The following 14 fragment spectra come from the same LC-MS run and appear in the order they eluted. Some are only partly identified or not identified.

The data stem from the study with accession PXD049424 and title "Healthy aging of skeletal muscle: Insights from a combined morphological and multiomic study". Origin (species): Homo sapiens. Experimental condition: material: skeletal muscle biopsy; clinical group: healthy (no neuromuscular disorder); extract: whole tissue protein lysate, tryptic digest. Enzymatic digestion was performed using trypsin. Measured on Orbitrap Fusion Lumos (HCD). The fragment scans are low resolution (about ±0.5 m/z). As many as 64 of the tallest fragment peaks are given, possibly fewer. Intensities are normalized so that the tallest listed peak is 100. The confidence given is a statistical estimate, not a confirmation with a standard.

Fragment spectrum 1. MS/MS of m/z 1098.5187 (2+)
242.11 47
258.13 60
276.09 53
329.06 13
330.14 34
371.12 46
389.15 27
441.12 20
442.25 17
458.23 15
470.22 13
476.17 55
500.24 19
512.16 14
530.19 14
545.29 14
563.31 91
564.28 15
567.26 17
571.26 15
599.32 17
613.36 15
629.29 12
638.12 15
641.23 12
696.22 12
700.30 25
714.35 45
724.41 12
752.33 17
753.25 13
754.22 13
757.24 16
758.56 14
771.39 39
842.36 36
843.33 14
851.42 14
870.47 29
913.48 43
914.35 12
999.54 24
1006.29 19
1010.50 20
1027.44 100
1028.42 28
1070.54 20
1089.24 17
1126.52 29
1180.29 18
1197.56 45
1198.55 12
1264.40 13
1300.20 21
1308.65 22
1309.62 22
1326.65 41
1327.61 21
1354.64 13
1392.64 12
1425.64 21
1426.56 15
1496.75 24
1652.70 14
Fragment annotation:
| m/z | ion |
|---|---|
| 276.09 | y2 +EK |
| 389.15 | y3 +L |
| 476.17 | y4 +S |
| 563.31 | y5 +S |
| 714.35 | y6 +C[+47.9847] |
| 842.36 | y7 +K |
| 913.48 | y8 +A |
| 1027.44 | y9 +N |
| 1126.52 | y10 +V |
| 1197.56 | y11 +A |
| 599.32 | y11^2+ |
| 1326.65 | y12 +E |
| 1425.64 | y13 +V |
| 1496.75 | y14 +A |
| 242.11 | b2 +LQ |
| 371.12 | b3 +E |
| 442.25 | b4 +A |
| 571.26 | b5 +E |
| 700.30 | b6 +E |
| 771.39 | b7 +A |
| 870.47 | b8 +V |
| 999.54 | b9 +E |
| 1070.54 | b10 +A |
| 1354.64 | b13 +VNA |
| 258.13 | y2-H2O |
| 458.23 | y4-H2O |
| 545.29 | y5-H2O |
| 696.22 | y6-H2O |
| 1010.50 | y9-NH3 |
| 754.22 | b7-NH3 |
| 564.28 | y5 isotope |
| 843.33 | y7 isotope |
| 914.35 | y8 isotope |
| 1028.42 | y9 isotope |
| 1198.55 | y11 isotope |
| 1327.61 | y12 isotope |
| 1426.56 | y13 isotope |
Candidate: LQEAEEAVEAVNAKC[+47.9847]SSLEK (confidence 40%)
Measured neutral mass: 2195.023 Da

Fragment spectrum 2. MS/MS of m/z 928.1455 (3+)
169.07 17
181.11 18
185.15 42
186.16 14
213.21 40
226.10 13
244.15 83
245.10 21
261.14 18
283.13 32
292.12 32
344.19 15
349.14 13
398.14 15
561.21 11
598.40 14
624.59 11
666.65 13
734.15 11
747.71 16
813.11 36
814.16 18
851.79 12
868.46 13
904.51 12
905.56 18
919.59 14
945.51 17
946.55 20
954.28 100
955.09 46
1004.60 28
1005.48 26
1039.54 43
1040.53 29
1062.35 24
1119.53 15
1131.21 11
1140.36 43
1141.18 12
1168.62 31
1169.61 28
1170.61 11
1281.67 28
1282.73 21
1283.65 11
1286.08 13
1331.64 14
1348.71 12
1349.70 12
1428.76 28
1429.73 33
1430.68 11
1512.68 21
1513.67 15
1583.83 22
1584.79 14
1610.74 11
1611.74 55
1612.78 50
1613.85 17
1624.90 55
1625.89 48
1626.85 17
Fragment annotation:
| m/z | ion |
|---|---|
| 261.14 | y2 +NK |
| 398.14 | y3 +H |
| 598.40 | y5 +SL |
| 1039.54 | y9 |
| 1168.62 | y10 +E |
| 1281.67 | y11 +L |
| 1428.76 | y12 +F |
| 1624.90 | y14 +PV |
| 813.11 | y14^2+ |
| 905.56 | y16^2+ +GQ |
| 954.28 | y17^2+ +P |
| 1004.60 | y18^2+ +T |
| 1062.35 | y19^2+ +N[Deamidated] |
| 1140.36 | y21^2+ +GV |
| 1286.08 | y23^2+ +YQ |
| 213.21 | b2 +VI |
| 561.21 | b5 +YQG |
| 244.15 | y2-NH3 |
| 1131.21 | y21-H2O^2+ |
| 185.15 | a2 |
| 1040.53 | y9 isotope |
| 1169.61 | y10 isotope |
| 1282.73 | y11 isotope |
| 1625.89 | y14 isotope |
Candidate: VIYQGVN[Deamidated]TPGQPVFLEGQQQSLHNK (confidence 80%); VIYQGVNTPGQ[Deamidated]PVFLEGQQQSLHNK (confidence 5%)
These differ only in where the modification sits.
Measured neutral mass: 2781.415 Da

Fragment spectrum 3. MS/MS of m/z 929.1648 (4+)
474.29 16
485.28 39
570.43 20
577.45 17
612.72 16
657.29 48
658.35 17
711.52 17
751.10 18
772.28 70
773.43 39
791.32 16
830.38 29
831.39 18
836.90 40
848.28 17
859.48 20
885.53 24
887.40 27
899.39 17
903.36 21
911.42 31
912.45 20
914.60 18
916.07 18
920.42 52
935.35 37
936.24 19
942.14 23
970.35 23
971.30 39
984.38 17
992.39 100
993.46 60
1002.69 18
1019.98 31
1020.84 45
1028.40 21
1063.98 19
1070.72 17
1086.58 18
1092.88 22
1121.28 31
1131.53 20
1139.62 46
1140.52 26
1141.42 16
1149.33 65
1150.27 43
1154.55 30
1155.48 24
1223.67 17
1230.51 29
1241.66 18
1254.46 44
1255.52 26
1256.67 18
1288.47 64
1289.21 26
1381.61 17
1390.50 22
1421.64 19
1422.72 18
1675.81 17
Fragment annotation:
| m/z | ion |
|---|---|
| 485.28 | y3 +FYR |
| 657.29 | y5 +GD |
| 772.28 | y6 +D |
| 935.35 | y7 +Y |
| 992.39 | y8 +G |
| 1139.62 | y9 +F |
| 570.43 | y9^2+ |
| 1254.46 | y10 +D |
| 830.38 | b9 |
| 887.40 | b10 +G |
| 984.38 | b11 +P |
| 1154.55 | b13 +P[Oxidation]G |
| 1421.64 | b16 +PP[Oxidation]G |
| 711.52 | b16^2+ |
| 836.90 | b19^2+ +PPG |
| 885.53 | b20^2+ +P |
| 942.14 | b21^2+ +P[Oxidation] |
| 970.35 | b22^2+ +G |
| 1019.98 | b23^2+ +V |
| 1063.98 | b24^2+ +S |
| 1149.33 | b27^2+ +GGG |
| 1230.51 | b28^2+ +Y |
| 1288.47 | b29^2+ +D |
| 1390.50 | b31^2+ +FG |
| 1381.61 | b31-NH3^2+ or b31-H2O^2+ |
| 658.35 | y5 isotope |
| 773.43 | y6 isotope |
| 831.39 | b9 isotope |
| 936.24 | y7 isotope |
| 993.46 | y8 isotope |
| 1140.52 | y9 isotope |
| 1155.48 | b13 isotope |
| 1255.52 | y10 isotope |
| 1422.72 | b16 isotope |
Candidate: GPQGHQGPAGPP[Oxidation]GPP[Oxidation]GPPGPP[Oxidation]GVSGGGYDFGYDGDFYR (confidence 30%)
Measured neutral mass: 3712.630 Da

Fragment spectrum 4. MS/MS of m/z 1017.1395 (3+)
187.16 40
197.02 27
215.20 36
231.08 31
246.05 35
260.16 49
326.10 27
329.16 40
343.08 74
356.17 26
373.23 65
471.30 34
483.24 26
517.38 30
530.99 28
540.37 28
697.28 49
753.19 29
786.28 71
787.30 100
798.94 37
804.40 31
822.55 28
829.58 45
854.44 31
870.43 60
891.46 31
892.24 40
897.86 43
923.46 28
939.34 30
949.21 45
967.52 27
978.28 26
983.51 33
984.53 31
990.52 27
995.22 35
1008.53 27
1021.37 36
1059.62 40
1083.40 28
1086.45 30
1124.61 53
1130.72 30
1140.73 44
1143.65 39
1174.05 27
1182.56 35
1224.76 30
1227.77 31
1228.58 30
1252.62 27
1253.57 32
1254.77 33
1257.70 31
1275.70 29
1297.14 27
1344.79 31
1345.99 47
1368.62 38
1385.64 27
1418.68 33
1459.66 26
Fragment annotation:
| m/z | ion |
|---|---|
| 246.05 | y2 +VK |
| 870.43 | y7 |
| 983.51 | y8 +I |
| 1086.45 | y9 +C |
| 1143.65 | y10 +G |
| 1257.70 | y11 +N |
| 1344.79 | y12 +S |
| 1459.66 | y13 +D |
| 215.20 | b2 +LT |
| 1275.70 | b11 |
| 326.10 | b3-H2O |
| 187.16 | a2 |
| 197.02 | b2-H2O or y3^2+ |
Candidate: LTEDEVEKLM[+15.9949]AGQEDSNGCINYEAFVK with an M+1 precursor (confidence 85%)
Measured neutral mass: 3048.397 Da (M+1 peak)

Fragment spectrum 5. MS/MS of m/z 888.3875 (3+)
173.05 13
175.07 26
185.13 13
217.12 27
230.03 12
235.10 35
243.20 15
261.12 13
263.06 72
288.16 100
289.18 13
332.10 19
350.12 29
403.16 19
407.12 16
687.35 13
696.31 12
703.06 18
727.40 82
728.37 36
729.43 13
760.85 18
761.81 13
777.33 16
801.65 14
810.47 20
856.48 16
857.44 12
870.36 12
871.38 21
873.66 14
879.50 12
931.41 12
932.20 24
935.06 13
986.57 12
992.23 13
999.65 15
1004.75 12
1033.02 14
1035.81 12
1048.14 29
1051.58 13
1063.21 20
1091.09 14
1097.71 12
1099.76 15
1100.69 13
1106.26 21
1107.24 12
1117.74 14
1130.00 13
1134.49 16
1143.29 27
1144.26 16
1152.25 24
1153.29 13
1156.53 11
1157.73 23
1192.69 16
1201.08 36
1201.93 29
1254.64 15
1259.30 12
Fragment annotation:
| m/z | ion |
|---|---|
| 175.07 | y1 +R |
| 288.16 | y2 +I |
| 403.16 | y3 +D |
| 727.40 | y6 +PNI |
| 986.57 | y9 +GTT |
| 1254.64 | y11 +S[+79.9663]T |
| 760.85 | y13^2+ +HE |
| 931.41 | y16^2+ +LEV |
| 1106.26 | y19^2+ +SFD |
| 1157.73 | y20^2+ +C |
| 1201.08 | y21^2+ +S |
| 263.06 | b2 +FD |
| 350.12 | b3 +S |
| 687.35 | b6 +CSF |
| 1156.53 | y11-H3PO4 |
| 332.10 | b3-H2O |
| 696.31 | b12-H2O^2+ |
| 235.10 | a2 |
| 810.47 | y14^2+ or y7-H2O |
| 728.37 | y6 isotope |
Candidate: FDSCSFDLEVHES[+79.9663]TGTTPNIDIR (confidence 35%); FDSCSFDLEVHEST[+79.9663]GTTPNIDIR (confidence 30%); FDSCSFDLEVHESTGTT[+79.9663]PNIDIR (confidence 20%)
These differ only in where the modification sits.
Measured neutral mass: 2662.141 Da

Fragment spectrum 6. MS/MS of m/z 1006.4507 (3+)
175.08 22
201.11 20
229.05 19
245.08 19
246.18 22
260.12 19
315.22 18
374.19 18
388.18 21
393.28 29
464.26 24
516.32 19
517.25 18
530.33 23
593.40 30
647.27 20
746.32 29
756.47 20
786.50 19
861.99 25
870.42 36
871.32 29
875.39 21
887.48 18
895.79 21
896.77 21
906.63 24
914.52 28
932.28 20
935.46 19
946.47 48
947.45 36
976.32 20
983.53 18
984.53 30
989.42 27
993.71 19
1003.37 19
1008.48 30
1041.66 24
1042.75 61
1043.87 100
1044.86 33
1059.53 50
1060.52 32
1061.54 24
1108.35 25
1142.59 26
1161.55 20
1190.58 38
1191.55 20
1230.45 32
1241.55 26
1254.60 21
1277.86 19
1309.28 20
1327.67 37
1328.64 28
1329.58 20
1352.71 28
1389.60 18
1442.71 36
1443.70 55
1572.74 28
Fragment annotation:
| m/z | ion |
|---|---|
| 246.18 | y2 +VK |
| 393.28 | y3 +F |
| 464.26 | y4 +A |
| 593.40 | y5 +E |
| 756.47 | y6 +Y |
| 870.42 | y7 +N |
| 983.53 | y8 +I |
| 1327.67 | y12 |
| 1442.71 | y13 +D |
| 786.50 | y14^2+ +E |
| 914.52 | y17^2+ +AGQ |
| 1443.70 | y26^2+ |
| 647.27 | b5 |
| 746.32 | b6 +V |
| 875.39 | b7 +E |
| 946.47 | b8 +A |
| 1059.53 | b9 +L |
| 530.33 | b9^2+ |
| 1190.58 | b10 +M |
| 1277.86 | b23^2+ |
| 1241.55 | y23-H2O^2+ |
| 947.45 | b8 isotope |
| 1060.52 | b9 isotope |
| 1191.55 | b10 isotope |
| 1328.64 | y12 isotope |
Candidate: MKEEEVEALMAGQEDSN[-17.0265]GCINYEAFVK (confidence 35%)
Measured neutral mass: 3016.330 Da

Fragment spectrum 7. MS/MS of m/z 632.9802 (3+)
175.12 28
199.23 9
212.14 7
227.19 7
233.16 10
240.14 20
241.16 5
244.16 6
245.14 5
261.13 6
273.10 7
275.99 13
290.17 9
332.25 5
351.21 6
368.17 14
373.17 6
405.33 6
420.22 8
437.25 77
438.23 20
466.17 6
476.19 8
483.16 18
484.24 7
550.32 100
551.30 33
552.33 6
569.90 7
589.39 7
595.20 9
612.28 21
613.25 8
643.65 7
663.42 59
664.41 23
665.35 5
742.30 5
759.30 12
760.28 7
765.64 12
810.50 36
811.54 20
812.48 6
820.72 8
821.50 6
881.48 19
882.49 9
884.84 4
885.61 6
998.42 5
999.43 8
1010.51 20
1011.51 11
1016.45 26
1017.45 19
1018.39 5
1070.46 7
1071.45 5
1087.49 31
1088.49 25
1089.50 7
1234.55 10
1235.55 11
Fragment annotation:
| m/z | ion |
|---|---|
| 175.12 | y1 +R |
| 290.17 | y2 +D |
| 437.25 | y3 +F |
| 550.32 | y4 +L |
| 275.99 | y4^2+ |
| 663.42 | y5 +L |
| 332.25 | y5^2+ |
| 810.50 | y6 +F |
| 881.48 | y7 +A |
| 1010.51 | y8 +E |
| 569.90 | y9^2+ +K |
| 643.65 | y10^2+ +F |
| 820.72 | y13^2+ +QD[Dehydrated]E |
| 483.16 | b4 |
| 612.28 | b5 +E |
| 759.30 | b6 +F |
| 1016.45 | b8 +KE |
| 1087.49 | b9 +A |
| 1234.55 | b10 +F |
| 273.10 | y2-NH3 |
| 420.22 | y3-NH3 |
| 240.14 | b2-H2O |
| 368.17 | b3-H2O |
| 466.17 | b4-NH3 |
| 595.20 | b5-NH3 |
| 742.30 | b6-NH3 |
| 998.42 | b8-H2O |
| 999.43 | b8-NH3 |
| 1070.46 | b9-NH3 |
| 438.23 | y3 isotope |
| 484.24 | b4 isotope |
| 551.30 | y4 isotope |
| 613.25 | b5 isotope |
| 664.41 | y5 isotope |
| 760.28 | b6 isotope |
| 811.54 | y6 isotope |
| 882.49 | y7 isotope |
| 1011.51 | y8 isotope |
| 1017.45 | b8 isotope |
| 1071.45 | b9-NH3 isotope |
| 1088.49 | b9 isotope |
Candidate: EQQD[Dehydrated]EFKEAFLLFDR (confidence 55%); EQQDE[Dehydrated]FKEAFLLFDR (confidence 20%); E[Dehydrated]QQDEFKEAFLLFDR (confidence 10%)
These differ only in where the modification sits.
Measured neutral mass: 1895.919 Da

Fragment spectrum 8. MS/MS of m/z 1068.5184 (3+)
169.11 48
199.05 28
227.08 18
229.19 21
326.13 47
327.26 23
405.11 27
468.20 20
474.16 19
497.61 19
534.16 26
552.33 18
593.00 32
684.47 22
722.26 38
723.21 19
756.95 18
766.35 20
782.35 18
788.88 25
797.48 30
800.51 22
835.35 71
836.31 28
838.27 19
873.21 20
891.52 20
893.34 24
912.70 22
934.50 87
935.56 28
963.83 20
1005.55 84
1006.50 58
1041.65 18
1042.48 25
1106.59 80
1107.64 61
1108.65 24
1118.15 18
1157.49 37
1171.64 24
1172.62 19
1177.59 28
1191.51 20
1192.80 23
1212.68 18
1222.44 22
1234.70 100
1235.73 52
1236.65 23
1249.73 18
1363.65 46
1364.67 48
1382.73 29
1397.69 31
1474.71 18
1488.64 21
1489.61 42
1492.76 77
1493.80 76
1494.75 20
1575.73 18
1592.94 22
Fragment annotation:
| m/z | ion |
|---|---|
| 722.26 | y6 |
| 835.35 | y7 +L |
| 934.50 | y8 +V |
| 1005.55 | y9 +A |
| 1106.59 | y10 +T |
| 1177.59 | y11 +A |
| 1234.70 | y12 +G |
| 1363.65 | y13 +E |
| 1492.76 | y14 +E |
| 1488.64 | y27^2+ |
| 227.08 | b2 +EP |
| 552.33 | b5 +PVE |
| 800.51 | b7 +FT |
| 1382.73 | b12 |
| 1474.71 | y14-H2O |
| 782.35 | b7-H2O |
| 1249.73 | b11-H2O |
| 1364.67 | b12-H2O |
| 797.48 | b14-H2O^2+ |
| 199.05 | a2 |
| 723.21 | y6 isotope |
| 836.31 | y7 isotope |
| 935.56 | y8 isotope |
| 1006.50 | y9 isotope |
| 1107.64 | y10 isotope |
| 1235.73 | y12 isotope |
| 1493.80 | y14 isotope |
Candidate: EPPVEFTKPLEDQTVEEGATAVLECEVSR with an M+1 precursor (confidence 85%); EPPVEFTKPLEDQ[+0.9840]TVEEGATAVLECEVSR (confidence 5%)
Deamidation and a 13C precursor both add about 1 Da.
Measured neutral mass: 3202.533 Da (M+1 peak)

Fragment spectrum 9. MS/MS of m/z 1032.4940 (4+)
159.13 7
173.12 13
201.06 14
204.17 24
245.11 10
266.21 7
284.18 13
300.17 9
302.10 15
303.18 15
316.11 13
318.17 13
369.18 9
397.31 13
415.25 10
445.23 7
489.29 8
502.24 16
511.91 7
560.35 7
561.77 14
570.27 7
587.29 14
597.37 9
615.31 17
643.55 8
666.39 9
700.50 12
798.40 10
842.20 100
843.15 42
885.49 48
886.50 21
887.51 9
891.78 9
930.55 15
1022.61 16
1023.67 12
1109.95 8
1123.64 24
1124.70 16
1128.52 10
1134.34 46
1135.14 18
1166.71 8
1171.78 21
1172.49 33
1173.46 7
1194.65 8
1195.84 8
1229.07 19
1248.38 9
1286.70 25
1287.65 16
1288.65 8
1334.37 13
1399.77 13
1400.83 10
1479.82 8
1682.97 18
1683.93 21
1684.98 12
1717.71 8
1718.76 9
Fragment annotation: nothing assigned
Candidate: unidentified
Measured neutral mass: 4125.947 Da

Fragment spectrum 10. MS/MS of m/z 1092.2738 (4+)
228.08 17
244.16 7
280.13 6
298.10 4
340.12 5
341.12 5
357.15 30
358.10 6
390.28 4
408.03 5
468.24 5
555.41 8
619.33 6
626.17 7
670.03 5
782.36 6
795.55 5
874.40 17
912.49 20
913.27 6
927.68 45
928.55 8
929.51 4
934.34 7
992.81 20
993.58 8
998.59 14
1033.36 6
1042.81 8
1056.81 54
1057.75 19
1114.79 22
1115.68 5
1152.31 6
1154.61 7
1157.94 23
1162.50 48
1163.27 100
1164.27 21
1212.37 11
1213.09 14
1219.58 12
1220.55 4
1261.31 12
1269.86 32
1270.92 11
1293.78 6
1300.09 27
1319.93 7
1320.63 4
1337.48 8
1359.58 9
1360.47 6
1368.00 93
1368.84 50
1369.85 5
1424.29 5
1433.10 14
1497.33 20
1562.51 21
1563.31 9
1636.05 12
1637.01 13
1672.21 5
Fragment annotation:
| m/z | ion |
|---|---|
| 468.24 | y3 +HRR |
| 1056.81 | y17^2+ |
| 1114.79 | y18^2+ +D |
| 1163.27 | y19^2+ +P |
| 1219.58 | y20^2+ +I |
| 1269.86 | y21^2+ +T |
| 1319.93 | y22^2+ +V |
| 1368.00 | y23^2+ +P |
| 912.49 | y23^3+ |
| 1433.10 | y24^2+ +E |
| 1497.33 | y25^2+ +E |
| 998.59 | y25^3+ |
| 1562.51 | y26^2+ +M |
| 1636.05 | y27^2+ +F |
| 1157.94 | y29^3+ +EA |
| 1212.37 | y30^3+ +Y |
| 1337.48 | y33^3+ +IDF |
| 228.08 | b2 +LN |
| 357.15 | b3 +E |
| 340.12 | b3-NH3 |
| 1261.31 | y21-H2O^2+ or y31^3+ |
| 1359.58 | y23-H2O^2+ or y23-NH3^2+ |
| 358.10 | b3 isotope |
Candidate: LNEIDFYEAFMEEPVTIPDKPNSEEEIVN[Deamidated]FVEEHRR (confidence 35%); LNEIDFYEAFMEEPVTIPDKPN[Deamidated]SEEEIVNFVEEHRR (confidence 25%); LNEIDFYEAFMEEPVTIPDKPNSEEEIVNFVEEHRR with an M+1 precursor (confidence 15%)
Measured neutral mass: 4365.066 Da

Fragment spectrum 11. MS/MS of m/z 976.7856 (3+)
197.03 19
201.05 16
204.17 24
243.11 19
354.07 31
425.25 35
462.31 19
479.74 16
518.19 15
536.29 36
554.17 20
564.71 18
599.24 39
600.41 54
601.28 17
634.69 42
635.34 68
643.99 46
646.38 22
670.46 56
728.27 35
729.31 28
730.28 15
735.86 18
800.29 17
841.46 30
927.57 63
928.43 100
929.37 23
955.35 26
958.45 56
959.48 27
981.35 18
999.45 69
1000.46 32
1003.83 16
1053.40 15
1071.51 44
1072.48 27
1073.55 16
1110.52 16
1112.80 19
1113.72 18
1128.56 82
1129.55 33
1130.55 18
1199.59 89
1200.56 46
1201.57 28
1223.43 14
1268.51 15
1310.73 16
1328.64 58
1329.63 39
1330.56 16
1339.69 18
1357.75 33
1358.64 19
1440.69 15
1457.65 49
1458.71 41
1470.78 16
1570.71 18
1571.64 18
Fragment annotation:
| m/z | ion |
|---|---|
| 204.17 | y2 +GK |
| 462.31 | y4 +EE |
| 599.24 | y5 +H |
| 728.27 | y6 +E |
| 841.46 | y7 +L |
| 928.43 | y8 +S |
| 999.45 | y9 +A |
| 1128.56 | y10 +E |
| 564.71 | y10^2+ |
| 1199.59 | y11 +A |
| 600.41 | y11^2+ |
| 1328.64 | y12 +E |
| 1457.65 | y13 +E |
| 1570.71 | y14 +L |
| 243.11 | b4^2+ |
| 643.99 | b11^2+ |
| 1357.75 | b12 +A |
| 1470.78 | b13 +L |
| 735.86 | b13^2+ |
| 800.29 | b14^2+ +E |
| 1110.52 | y10-H2O |
| 1268.51 | b11-H2O |
| 1339.69 | b12-H2O |
| 929.37 | y8 isotope |
| 1129.55 | y10 isotope |
| 1200.56 | y11 isotope |
| 1329.63 | y12 isotope |
| 1358.64 | b12 isotope |
| 1458.71 | y13 isotope |
| 1571.64 | y14 isotope |
Candidate: QVEQEKCELQAALEEAEASLEHEEGK with an M+1 precursor (confidence 80%)
Measured neutral mass: 2927.335 Da (M+1 peak)

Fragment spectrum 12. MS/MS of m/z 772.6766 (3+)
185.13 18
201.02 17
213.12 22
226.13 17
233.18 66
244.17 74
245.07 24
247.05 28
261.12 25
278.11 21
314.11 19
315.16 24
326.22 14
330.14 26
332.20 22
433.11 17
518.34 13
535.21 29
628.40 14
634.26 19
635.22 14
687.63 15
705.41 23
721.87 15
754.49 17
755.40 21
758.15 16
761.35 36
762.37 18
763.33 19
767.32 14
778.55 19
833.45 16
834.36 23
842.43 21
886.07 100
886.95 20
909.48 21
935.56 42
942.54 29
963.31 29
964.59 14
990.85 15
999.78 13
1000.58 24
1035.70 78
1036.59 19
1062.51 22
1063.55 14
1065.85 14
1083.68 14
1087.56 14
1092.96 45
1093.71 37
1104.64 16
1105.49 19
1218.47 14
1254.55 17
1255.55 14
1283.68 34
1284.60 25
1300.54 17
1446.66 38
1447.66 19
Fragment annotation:
| m/z | ion |
|---|---|
| 278.11 | y2 +CR |
| 535.21 | y4 +QE |
| 634.26 | y5 +V |
| 705.41 | y6 +A |
| 834.36 | y7 +E |
| 963.31 | y8 +E |
| 1062.51 | y9 +V |
| 721.87 | y12^2+ +QTE[+21.9819] |
| 778.55 | y13^2+ +L |
| 886.07 | y15^2+ +SQ |
| 942.54 | y16^2+ +L |
| 1035.70 | y18^2+ +AD |
| 1092.96 | y19^2+ +D |
| 247.05 | b2 +MD |
| 433.11 | b4 +AD |
| 761.35 | b7 +LSQ |
| 1254.55 | b11 |
| 261.12 | y2-NH3 |
| 762.37 | b7 isotope |
| 1063.55 | y9 isotope |
| 1255.55 | b11 isotope |
Candidate: MDADLSQLQTEVEEAVQECR with a sodium ion in place of a proton (+21.982 Da) (unlocalised) (confidence 40%)
Measured neutral mass: 2315.008 Da

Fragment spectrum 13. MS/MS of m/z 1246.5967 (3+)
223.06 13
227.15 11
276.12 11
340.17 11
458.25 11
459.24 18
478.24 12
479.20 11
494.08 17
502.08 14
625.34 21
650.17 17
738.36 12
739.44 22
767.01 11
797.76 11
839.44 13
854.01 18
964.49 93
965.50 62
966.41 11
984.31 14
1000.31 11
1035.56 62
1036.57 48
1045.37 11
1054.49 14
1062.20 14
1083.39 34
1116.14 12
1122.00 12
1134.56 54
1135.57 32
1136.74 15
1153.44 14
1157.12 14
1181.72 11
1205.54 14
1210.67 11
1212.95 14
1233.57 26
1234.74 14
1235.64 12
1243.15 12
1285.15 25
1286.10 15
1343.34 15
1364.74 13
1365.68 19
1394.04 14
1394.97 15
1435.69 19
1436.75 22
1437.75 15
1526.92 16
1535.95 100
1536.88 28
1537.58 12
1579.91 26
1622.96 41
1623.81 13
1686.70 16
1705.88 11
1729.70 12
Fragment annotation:
| m/z | ion |
|---|---|
| 276.12 | y2 +EK |
| 478.24 | y4 +TT |
| 625.34 | y5 +F |
| 738.36 | y6 +L |
| 964.49 | y8 +PE |
| 1035.56 | y9 +A |
| 1134.56 | y10 +V |
| 1233.57 | y11 +V |
| 1364.74 | y12 +M |
| 1435.69 | y13 +A |
| 1083.39 | y19^2+ |
| 1285.15 | y22^2+ +YQL |
| 1394.04 | y24^2+ +CD |
| 1535.95 | y26^2+ +PW |
| 1622.96 | y28^2+ +SS |
| 1686.70 | y30^2+ +GA |
| 494.08 | b5 |
| 1054.49 | b10 |
| 1729.70 | b15 |
| 1045.37 | b18^2+ +PN[+0.9840]F |
| 1526.92 | y26-H2O^2+ |
| 650.17 | b7-H2O |
| 965.50 | y8 isotope |
| 1036.57 | y9 isotope |
| 1135.57 | y10 isotope |
| 1234.74 | y11 isotope |
Candidate: DSYGASSPWCDYQLRPN[+0.9840]FTIAMVVAPELFTTEK (confidence 50%); DSYGASSPWCDYQ[+0.9840]LRPNFTIAMVVAPELFTTEK (confidence 20%)
These differ only in where the modification sits.
Measured neutral mass: 3736.768 Da

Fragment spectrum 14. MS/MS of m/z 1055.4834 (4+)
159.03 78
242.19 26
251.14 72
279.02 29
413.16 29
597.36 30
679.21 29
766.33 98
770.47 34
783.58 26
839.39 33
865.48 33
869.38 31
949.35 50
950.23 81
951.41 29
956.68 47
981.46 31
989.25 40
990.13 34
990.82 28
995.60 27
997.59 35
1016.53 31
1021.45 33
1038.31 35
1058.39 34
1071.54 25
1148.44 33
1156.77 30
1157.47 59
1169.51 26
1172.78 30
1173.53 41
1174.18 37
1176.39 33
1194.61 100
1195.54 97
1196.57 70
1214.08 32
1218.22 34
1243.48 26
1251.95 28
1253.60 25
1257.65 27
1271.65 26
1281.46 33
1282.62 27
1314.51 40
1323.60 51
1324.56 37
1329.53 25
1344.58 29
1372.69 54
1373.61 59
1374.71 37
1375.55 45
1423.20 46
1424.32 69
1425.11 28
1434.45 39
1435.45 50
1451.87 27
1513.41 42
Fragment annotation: nothing assigned
Candidate: not identified
Measured neutral mass: 4217.904 Da